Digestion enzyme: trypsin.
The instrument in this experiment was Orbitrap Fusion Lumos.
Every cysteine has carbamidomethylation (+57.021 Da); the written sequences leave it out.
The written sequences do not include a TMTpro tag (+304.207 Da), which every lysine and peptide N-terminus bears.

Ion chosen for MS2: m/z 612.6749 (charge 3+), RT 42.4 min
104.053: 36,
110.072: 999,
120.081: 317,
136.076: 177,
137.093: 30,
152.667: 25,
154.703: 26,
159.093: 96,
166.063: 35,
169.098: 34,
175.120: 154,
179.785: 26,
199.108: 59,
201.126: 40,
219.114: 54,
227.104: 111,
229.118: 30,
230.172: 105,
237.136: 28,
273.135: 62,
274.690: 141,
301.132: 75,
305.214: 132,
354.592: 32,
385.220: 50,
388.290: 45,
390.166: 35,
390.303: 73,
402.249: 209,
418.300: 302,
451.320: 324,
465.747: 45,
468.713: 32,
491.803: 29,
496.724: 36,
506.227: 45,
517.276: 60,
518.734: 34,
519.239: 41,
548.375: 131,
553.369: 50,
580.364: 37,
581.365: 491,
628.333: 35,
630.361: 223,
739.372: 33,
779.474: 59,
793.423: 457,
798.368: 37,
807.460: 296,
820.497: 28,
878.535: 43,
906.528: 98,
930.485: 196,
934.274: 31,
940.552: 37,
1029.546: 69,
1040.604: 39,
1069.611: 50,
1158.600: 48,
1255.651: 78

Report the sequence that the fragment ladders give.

The precursor sits at m/z 612.6749 with charge 3+, so the neutral mass is 1835.003 Da.

y ladder from the C-terminus, baseline water + proton = 19.018:
y1 175.120: +156.102 = R
y3 402.249: +227.129 = a gap, perhaps A + R, or L/I + N, or Q + V
y4 517.276: +115.027 = D
y5 630.361: +113.085 = L/I
y6 793.423: +163.062 = Y
y7 930.485: +137.062 = H
y8 1029.546: +99.061 = V
y9 1158.600: +129.054 = E
y10 1255.651: +97.051 = P
Interval from the last y ion to the full peptide (MH+): 580.36 = a gap, perhaps L/I + Y, after taking off the terminal +304.21

b series, read from the N-terminus, beginning at a proton (1.007):
b1 418.300: +417.293 = L/I with the terminal +304.21
b2 581.365: +163.065 = Y
b4 807.460: +226.095 = a gap, perhaps E + P
b5 906.528: +99.068 = V

Partial sequence: LYPEVHYLD[227.129 Da]R. I and L are not distinguished.

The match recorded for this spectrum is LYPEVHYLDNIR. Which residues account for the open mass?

227.129 Da is NI, whose residues add up to 227.127.
Calculated mass 1834.990 Da; observed 1835.003 Da.

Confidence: 0.99
Marked peaks: 110.072 imm(H), 136.076 imm(Y), 175.120 y1, 199.108 internal PE-CO, 201.126 internal EV-CO, 227.104 internal PE, 229.118 internal EV, 237.136 internal VH, 273.135 internal HY-CO, 301.132 internal HY, 305.214 tag ion, 385.220 y3-NH3, 390.166 internal YPE, 390.303 a1, 402.249 y3, 418.300 b1, 465.747 y7++, 506.227 internal YLDN, 517.276 y4, 553.369 a2, 581.365 b2, 628.333 y10++, 630.361 y5, 793.423 y6, 807.460 b4, 878.535 a5, 906.528 b5, 930.485 y7, 1029.546 y8, 1158.600 y9, 1255.651 y10